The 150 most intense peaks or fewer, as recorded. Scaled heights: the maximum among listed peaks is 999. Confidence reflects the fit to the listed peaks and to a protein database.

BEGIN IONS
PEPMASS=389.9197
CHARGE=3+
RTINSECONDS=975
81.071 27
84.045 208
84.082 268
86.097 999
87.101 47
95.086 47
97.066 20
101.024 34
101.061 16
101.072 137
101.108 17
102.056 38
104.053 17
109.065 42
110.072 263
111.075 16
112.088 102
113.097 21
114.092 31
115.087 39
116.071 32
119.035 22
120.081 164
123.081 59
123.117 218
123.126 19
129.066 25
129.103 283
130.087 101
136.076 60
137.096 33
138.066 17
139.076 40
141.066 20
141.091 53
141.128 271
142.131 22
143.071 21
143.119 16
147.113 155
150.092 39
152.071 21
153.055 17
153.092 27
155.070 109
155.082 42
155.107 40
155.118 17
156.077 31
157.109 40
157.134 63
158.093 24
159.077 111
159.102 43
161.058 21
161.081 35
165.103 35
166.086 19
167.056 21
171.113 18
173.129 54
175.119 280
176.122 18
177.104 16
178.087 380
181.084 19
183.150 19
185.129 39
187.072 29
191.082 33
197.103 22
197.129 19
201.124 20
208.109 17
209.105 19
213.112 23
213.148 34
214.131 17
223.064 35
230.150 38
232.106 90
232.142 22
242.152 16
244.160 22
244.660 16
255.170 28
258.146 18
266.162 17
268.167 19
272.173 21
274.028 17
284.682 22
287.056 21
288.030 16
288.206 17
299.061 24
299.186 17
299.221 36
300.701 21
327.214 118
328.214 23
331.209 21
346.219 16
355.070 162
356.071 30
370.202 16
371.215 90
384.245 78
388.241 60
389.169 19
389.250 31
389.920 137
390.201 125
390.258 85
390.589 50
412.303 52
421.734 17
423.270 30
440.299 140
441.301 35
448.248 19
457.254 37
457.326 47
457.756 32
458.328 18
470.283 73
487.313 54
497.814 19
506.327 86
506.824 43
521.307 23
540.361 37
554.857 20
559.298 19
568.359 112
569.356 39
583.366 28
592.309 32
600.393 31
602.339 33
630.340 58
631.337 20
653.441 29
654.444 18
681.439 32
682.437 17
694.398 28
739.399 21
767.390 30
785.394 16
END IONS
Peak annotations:
y1	175.119
y3	388.241
y4	487.313
y4++	244.160
y5	600.393
y5++	300.701
y9++	506.327
b2	214.131
b3	327.214
b4	440.299
b5	568.359
b5++	284.682
b6	681.439
y1-H2O	157.109
y1-NH3	158.093
y3-NH3	371.215
y4-NH3	470.283
y5-NH3	583.366
y9-NH3++	497.814
b2-NH3	197.103
b3-H2O++	155.107
b4-NH3	423.270
a3	299.221
a4	412.303
a5	540.361
p-NH3+++	384.245
p+++	389.920
imm(Q-NH3)	84.045
imm(L/I)	86.097
imm(Q)	101.072
imm(R-NH3)	112.088
imm(L/I) 13C	87.101
y1 13C	176.122
b3 13C	328.214
p+++ 13C	390.258
p+++ 13C2	390.589
b4 13C	441.301
y9++ 13C	506.824
b6 13C	682.437
Candidate: RGLLQLVGRR, 99%
Modified residues: none | Molecular formula: C50H94N20O12 | Calculated monoisotopic mass: 1166.7360 Da | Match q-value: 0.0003 | Taxon: Nitrospira moscoviensis

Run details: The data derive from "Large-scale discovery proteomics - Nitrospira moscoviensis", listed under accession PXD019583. The analysed material came from Nitrospira moscoviensis. The peptides result from digestion with trypsin. The instrument was Q Exactive.